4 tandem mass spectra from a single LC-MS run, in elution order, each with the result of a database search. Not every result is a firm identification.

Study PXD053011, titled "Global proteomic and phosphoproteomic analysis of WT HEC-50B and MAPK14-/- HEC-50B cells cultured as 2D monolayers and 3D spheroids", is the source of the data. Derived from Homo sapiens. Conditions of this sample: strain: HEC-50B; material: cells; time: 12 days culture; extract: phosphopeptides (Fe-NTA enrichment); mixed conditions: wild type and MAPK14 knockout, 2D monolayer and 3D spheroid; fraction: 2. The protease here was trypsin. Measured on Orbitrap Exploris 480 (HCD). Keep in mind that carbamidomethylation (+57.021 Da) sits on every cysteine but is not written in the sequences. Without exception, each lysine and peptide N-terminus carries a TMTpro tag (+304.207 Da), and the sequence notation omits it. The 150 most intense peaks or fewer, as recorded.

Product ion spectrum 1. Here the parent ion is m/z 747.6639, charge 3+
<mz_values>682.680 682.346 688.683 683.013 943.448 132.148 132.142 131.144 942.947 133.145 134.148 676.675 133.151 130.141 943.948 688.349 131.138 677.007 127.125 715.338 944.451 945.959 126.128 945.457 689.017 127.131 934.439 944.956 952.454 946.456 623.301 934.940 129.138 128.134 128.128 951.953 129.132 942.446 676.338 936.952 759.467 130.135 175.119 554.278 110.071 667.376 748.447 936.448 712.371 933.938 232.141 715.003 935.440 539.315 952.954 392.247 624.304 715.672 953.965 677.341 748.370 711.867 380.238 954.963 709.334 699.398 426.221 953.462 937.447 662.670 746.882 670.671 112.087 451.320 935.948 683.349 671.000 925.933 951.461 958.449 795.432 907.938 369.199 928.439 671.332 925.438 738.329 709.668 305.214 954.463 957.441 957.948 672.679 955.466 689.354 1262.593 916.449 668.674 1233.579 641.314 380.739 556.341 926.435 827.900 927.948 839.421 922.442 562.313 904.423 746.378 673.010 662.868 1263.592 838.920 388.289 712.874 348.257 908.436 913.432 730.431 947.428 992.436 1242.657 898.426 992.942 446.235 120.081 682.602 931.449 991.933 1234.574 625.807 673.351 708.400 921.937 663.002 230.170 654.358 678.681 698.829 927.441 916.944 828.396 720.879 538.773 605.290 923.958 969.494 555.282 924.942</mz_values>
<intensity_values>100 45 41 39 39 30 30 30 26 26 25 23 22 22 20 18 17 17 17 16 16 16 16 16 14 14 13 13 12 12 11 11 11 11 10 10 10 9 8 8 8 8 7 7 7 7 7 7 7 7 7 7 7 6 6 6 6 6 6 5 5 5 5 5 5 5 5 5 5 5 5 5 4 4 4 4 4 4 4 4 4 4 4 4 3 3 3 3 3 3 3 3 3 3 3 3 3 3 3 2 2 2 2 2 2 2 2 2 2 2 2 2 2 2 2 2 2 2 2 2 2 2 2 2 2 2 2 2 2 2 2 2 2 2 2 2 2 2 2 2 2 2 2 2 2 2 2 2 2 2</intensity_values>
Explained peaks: 110.071 (imm(H)) | 112.087 (imm(R-NH3)) | 120.081 (imm(F)) | 126.128 (reporter ion) | 127.125 (reporter ion) | 127.131 (reporter ion) | 128.128 (reporter ion) | 128.134 (reporter ion) | 129.132 (reporter ion) | 129.138 (reporter ion) | 130.135 (reporter ion) | 130.141 (reporter ion) | 131.138 (reporter ion) | 131.144 (reporter ion) | 132.142 (reporter ion) | 132.148 (reporter ion) | 133.145 (reporter ion) | 133.151 (reporter ion) | 134.148 (reporter ion) | 175.119 (y1) | 232.141 (y2) | 305.214 (intact tag) | 369.199 (y3) | 392.247 (b1) | 426.221 (y4) | 539.315 (b2) | 554.278 (y5) | 555.282 (y5 isotope) | 623.301 (y6-H3PO4) | 624.304 (y6-H3PO4 isotope) | 654.358 (b9-H3PO4²⁺) | 667.376 (b3) | 711.867 (b10-H3PO4²⁺) | 712.371 (b10-H3PO4²⁺ isotope) | 712.874 (b10-H3PO4²⁺ 2nd isotope) | 715.003 (prec-H3PO4³⁺) | 715.338 (prec-H3PO4³⁺ isotope) | 715.672 (prec-H3PO4³⁺ 2nd isotope) | 738.329 (y7-H3PO4) | 795.432 (b4) | 969.494 (b6)
Possible identities: {"SFQQSSLS[Phospho]RDS[Phospho]QGHGR": "75%", "SFQQS[Phospho]SLSRDS[Phospho]QGHGR": "15%", "SFQQSS[Phospho]LSRDS[Phospho]QGHGR": "5%"}
The doubt is over which residue is modified.
Observed mass: 2239.970 Da

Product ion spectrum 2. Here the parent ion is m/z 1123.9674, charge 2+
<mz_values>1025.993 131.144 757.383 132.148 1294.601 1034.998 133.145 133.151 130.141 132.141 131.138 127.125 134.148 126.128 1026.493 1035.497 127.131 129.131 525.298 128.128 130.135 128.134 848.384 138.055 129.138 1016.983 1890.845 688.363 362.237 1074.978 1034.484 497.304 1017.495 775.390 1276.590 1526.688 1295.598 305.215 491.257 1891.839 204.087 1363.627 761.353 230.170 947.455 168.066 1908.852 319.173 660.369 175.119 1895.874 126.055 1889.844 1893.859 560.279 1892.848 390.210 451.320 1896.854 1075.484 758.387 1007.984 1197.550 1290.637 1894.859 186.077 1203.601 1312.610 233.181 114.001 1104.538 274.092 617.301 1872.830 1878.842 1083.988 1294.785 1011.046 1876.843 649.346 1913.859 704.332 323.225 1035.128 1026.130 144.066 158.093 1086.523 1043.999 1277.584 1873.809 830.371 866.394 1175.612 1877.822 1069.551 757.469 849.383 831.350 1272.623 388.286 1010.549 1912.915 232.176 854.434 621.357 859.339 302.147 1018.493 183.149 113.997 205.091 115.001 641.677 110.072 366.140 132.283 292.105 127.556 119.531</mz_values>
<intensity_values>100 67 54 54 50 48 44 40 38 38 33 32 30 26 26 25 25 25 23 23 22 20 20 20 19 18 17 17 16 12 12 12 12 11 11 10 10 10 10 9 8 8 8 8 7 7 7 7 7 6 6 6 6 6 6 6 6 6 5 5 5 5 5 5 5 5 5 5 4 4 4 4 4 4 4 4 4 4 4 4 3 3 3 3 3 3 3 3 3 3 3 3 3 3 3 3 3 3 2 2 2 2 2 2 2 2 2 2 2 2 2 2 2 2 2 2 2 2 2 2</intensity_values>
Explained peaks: 126.128 (reporter ion) | 127.125 (reporter ion) | 127.131 (reporter ion) | 128.128 (reporter ion) | 128.134 (reporter ion) | 129.131 (reporter ion) | 129.138 (reporter ion) | 130.135 (reporter ion) | 130.141 (reporter ion) | 131.138 (reporter ion) | 131.144 (reporter ion) | 132.141 (reporter ion) | 132.148 (reporter ion) | 133.145 (reporter ion) | 133.151 (reporter ion) | 134.148 (reporter ion) | 158.093 (y1-NH3) | 175.119 (y1) | 302.147 (y3-NH3) | 305.215 (intact tag) | 319.173 (y3) | 362.237 (b1) | 390.210 (y4) | 491.257 (y5) | 497.304 (a2) | 525.298 (b2) | 560.279 (y6-H3PO4) | 617.301 (y7-H3PO4) | 660.369 (a3) | 688.363 (b3) | 704.332 (y8-H3PO4) | 757.383 (b4-H3PO4) | 758.387 (b4-H3PO4 isotope) | 761.353 (y9-H3PO4) | 848.384 (y10-H3PO4) | 849.383 (y10-H3PO4 isotope) | 854.434 (b5-H3PO4) | 859.339 (y9) | 947.455 (y11-H3PO4) | 1034.484 (y12-H3PO4) | 1074.978 (prec-H3PO4²⁺) | 1075.484 (prec-H3PO4²⁺ isotope) | 1104.538 (b7-H3PO4) | 1197.550 (y13-H3PO4) | 1203.601 (b8-H3PO4) | 1290.637 (b9-H3PO4) | 1294.601 (y14-H3PO4) | 1295.598 (y14-H3PO4 isotope)
Possible identities: {"GYYS[Phospho]PYSVSGSGS[Phospho]TAGSR": "95%"}
PTMs: phosphorylation on S4 and phosphorylation on S13 | Matched intensity: 62% | Observed mass: 2245.920 Da

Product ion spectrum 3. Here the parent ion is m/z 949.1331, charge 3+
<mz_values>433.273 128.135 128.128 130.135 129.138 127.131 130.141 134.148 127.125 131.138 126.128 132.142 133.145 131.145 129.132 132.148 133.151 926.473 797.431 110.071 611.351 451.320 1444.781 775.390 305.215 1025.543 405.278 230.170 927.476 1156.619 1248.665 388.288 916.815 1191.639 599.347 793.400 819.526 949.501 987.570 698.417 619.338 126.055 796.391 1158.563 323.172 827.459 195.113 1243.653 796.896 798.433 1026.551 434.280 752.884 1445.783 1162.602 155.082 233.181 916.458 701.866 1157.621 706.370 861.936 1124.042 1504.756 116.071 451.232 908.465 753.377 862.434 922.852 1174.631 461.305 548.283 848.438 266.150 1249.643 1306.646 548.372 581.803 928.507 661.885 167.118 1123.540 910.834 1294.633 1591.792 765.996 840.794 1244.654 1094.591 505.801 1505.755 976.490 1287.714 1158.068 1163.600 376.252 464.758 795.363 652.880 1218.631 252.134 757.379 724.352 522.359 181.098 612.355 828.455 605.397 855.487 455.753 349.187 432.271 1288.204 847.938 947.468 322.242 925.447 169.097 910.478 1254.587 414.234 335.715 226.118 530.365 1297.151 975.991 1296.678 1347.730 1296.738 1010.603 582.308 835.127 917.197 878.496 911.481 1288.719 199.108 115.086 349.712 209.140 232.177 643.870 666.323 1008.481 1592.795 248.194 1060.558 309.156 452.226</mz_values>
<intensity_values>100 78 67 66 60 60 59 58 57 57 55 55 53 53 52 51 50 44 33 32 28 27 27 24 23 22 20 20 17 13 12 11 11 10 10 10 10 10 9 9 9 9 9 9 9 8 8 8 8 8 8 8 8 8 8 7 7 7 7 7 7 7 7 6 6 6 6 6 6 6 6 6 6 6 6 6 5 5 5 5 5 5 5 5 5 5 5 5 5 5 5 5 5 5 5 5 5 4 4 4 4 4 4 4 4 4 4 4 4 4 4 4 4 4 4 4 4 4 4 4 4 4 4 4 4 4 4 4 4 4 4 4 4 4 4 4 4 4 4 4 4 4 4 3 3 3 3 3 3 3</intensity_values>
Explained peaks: 110.071 (imm(H)) | 126.128 (reporter ion) | 127.125 (reporter ion) | 127.131 (reporter ion) | 128.128 (reporter ion) | 128.135 (reporter ion) | 129.132 (reporter ion) | 129.138 (reporter ion) | 130.135 (reporter ion) | 130.141 (reporter ion) | 131.138 (reporter ion) | 131.145 (reporter ion) | 132.142 (reporter ion) | 132.148 (reporter ion) | 133.145 (reporter ion) | 133.151 (reporter ion) | 134.148 (reporter ion) | 181.098 (internal PT-H2O) | 199.108 (internal PT) | 305.215 (intact tag) | 405.278 (a1) | 433.273 (b1) | 434.280 (b1 isotope) | 451.320 (y1) | 581.803 (y6²⁺) | 582.308 (y6²⁺ isotope) | 599.347 (b3-H3PO4) | 611.351 (y2) | 612.355 (y2 isotope) | 698.417 (b4-H3PO4) | 752.884 (y10²⁺) | 796.391 (b4) | 797.431 (y3) | 798.433 (y3 isotope) | 827.459 (b5-H3PO4) | 828.455 (b5-H3PO4 isotope) | 861.936 (b14-H3PO4²⁺) | 862.434 (b14-H3PO4²⁺ isotope) | 908.465 (y4-H2O) | 926.473 (y4) | 927.476 (y4 isotope) | 928.507 (b6-H3PO4) | 975.991 (b16-H3PO4²⁺) | 976.490 (b16-H3PO4²⁺ isotope) | 1008.481 (b6-H2O) | 1025.543 (y5) | 1026.551 (y5 isotope) | 1156.619 (b8-H3PO4) | 1157.621 (b8-H3PO4 isotope) | 1158.068 (y18-H3PO4²⁺) | 1158.563 (y18-H3PO4²⁺ isotope) | 1162.602 (y6) | 1163.600 (y6 isotope) | 1243.653 (b9-H3PO4) | 1244.654 (b9-H3PO4 isotope) | 1249.643 (y7) | 1254.587 (b8) | 1306.646 (y8) | 1504.756 (y10) | 1505.755 (y10 isotope) | 1591.792 (y11) | 1592.795 (y11 isotope)
Possible identities: {"QPS[Phospho]VETLDSPTGSHVEWCK": "99%"}
PTMs: phosphorylation on S3 | Matched intensity: 74% | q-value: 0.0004 | Observed mass: 2844.377 Da

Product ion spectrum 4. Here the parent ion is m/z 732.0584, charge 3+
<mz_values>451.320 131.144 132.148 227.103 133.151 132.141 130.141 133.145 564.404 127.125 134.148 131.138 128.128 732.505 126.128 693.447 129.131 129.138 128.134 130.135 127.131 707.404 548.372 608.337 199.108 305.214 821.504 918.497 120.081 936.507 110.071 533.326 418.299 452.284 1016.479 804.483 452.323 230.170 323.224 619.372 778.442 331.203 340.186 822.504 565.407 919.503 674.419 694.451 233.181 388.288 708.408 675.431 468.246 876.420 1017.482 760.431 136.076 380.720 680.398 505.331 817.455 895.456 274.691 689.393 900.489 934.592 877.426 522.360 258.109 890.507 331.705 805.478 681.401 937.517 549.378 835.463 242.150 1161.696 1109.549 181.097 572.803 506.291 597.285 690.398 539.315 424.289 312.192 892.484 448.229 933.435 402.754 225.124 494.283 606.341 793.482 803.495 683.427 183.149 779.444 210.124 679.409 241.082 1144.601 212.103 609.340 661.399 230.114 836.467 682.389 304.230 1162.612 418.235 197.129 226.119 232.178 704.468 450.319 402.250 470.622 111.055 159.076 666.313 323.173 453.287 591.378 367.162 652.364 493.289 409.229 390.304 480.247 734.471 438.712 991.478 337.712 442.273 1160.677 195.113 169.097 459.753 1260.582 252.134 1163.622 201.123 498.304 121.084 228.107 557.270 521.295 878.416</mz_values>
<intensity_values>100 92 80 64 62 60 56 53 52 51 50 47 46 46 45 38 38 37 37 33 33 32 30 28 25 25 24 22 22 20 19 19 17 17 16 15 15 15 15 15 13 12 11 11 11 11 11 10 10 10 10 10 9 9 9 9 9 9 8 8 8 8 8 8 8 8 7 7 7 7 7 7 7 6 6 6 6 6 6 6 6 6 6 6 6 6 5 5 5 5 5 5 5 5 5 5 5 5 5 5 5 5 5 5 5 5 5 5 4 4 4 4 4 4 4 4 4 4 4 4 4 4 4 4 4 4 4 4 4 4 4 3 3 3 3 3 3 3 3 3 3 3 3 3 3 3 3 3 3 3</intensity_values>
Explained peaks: 120.081 (imm(F)) | 121.084 (imm(F) isotope) | 126.128 (reporter ion) | 127.125 (reporter ion) | 127.131 (reporter ion) | 128.128 (reporter ion) | 128.134 (reporter ion) | 129.131 (reporter ion) | 129.138 (reporter ion) | 130.135 (reporter ion) | 130.141 (reporter ion) | 131.138 (reporter ion) | 131.144 (reporter ion) | 132.141 (reporter ion) | 132.148 (reporter ion) | 133.145 (reporter ion) | 133.151 (reporter ion) | 134.148 (reporter ion) | 159.076 (internal GT) | 181.097 (internal TP-H2O) | 199.108 (internal TP) | 212.103 (internal AGT-H2O) | 227.103 (internal PE) | 228.107 (internal PE isotope) | 230.114 (internal AGT) | 242.150 (internal IQ) | 258.109 (internal QE) | 305.214 (intact tag) | 340.186 (internal PEI) | 402.250 (y4-H2O²⁺) | 424.289 (a1) | 451.320 (y1) | 452.284 (b1) | 452.323 (y1 isotope) | 453.287 (b1 isotope) | 468.246 (internal PEIQ) | 539.315 (b2) | 564.404 (y2) | 565.407 (y2 isotope) | 597.285 (internal PEIQE) | 608.337 (b3-H3PO4) | 609.340 (b3-H3PO4 isotope) | 675.431 (y3-H2O) | 693.447 (y3) | 694.451 (y3 isotope) | 707.404 (b4-H3PO4) | 708.408 (b4-H3PO4 isotope) | 778.442 (b5-H3PO4) | 779.444 (b5-H3PO4 isotope) | 803.495 (y4-H2O) | 804.483 (y4-NH3) | 821.504 (y4) | 822.504 (y4 isotope) | 835.463 (b6-H3PO4) | 836.467 (b6-H3PO4 isotope) | 876.420 (b5) | 877.426 (b5 isotope) | 933.435 (b6) | 934.592 (y5) | 936.507 (b7-H3PO4) | 937.517 (b7-H3PO4 isotope) | 1016.479 (b7-H2O) | 1017.482 (b7-H2O isotope) | 1160.677 (y7) | 1162.612 (b9-H3PO4) | 1163.622 (b9-H3PO4 isotope) | 1260.582 (b9)
Possible identities: {"FSS[Phospho]VAGTPEIQELK": "98%"}
PTMs: phosphorylation on S3 | Matched intensity: 72% | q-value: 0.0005 | Observed mass: 2193.153 Da